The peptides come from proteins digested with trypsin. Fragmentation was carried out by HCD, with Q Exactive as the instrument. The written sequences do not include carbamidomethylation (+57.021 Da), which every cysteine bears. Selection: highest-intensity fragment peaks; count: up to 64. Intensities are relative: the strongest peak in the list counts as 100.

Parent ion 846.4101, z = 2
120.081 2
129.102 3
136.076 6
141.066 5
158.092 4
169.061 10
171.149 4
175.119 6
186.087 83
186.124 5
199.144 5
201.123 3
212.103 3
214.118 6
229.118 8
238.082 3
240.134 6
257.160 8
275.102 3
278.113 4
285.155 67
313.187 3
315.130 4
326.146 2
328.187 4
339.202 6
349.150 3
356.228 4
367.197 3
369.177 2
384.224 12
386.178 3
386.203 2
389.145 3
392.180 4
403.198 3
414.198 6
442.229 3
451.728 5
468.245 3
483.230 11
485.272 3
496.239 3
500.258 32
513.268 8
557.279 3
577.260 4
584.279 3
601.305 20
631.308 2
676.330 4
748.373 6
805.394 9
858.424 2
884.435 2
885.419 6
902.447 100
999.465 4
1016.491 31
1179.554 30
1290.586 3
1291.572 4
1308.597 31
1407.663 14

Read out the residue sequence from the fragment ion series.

Precursor m/z 846.4101, charge 2+, neutral mass 1690.806 Da.

Series: y; read from: C-terminus; start: water plus a proton (19.018):
y1 175.119: +156.101 = R
y? 500.258: +325.139 = an unread stretch
y? 601.305: +101.047 = T
y? 748.373: +147.068 = F
y? 805.394: +57.021 = G
y? 902.447: +97.053 = P
y? 1016.491: +114.044 = N
y? 1179.554: +163.063 = Y
y? 1308.597: +129.043 = E
y? 1407.663: +99.066 = V
Going from the last y ion to the whole peptide (MH+): 284.15 = a gap that fits Q + R (order open)

b ladder as read from the N-terminus, with a proton (1.007) as the base:
b2 186.087: +185.080 = a gap that fits A + N, or G + Q (order open)
b3 285.155: +99.068 = V
b4 384.224: +99.069 = V
b5 513.268: +129.044 = E
b6 676.330: +163.062 = Y

Putting the steps together: <185.080>VVEYNPGFT<325.139>R. This is not a full sequence.

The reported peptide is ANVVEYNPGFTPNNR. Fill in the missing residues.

AN weighs 185.080, for the gap of 185.080.
PNN weighs 325.139, for the gap of 325.139.
Peptide mass: 1690.806 Da (calculated).

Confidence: 99%
Fragment annotation:
y1 175.119
y4 500.258
y5 601.305
y6 748.373
y7 805.394
y8 902.447
y8²⁺ 451.728
y9 1016.491
y10 1179.554
y11 1308.597
y12 1407.663
b2 186.087
b3 285.155
b4 384.224
b5 513.268
b6 676.330
y3-NH3 386.178
y4-NH3 483.230
y5-NH3 584.279
y8-H2O 884.435
y8-NH3 885.419
y9-NH3 999.465
y11-H2O 1290.586
y11-NH3 1291.572
b2-NH3 169.061
b4-NH3 367.197
b5-NH3 496.239
a2 158.092
a3 257.160
a4 356.228
a5 485.272
int. VV-CO 171.149
int. NV-CO 186.124
int. VV 199.144
int. VE-CO 201.123
int. NP 212.103
int. NV 214.118
int. VE 229.118
int. YN 278.113
int. NVV 313.187
int. PNN 326.146
int. VVE 328.187
int. VEY 392.180
int. PGFT 403.198
int. NVVE 442.229
F immonium 120.081
Y immonium 136.076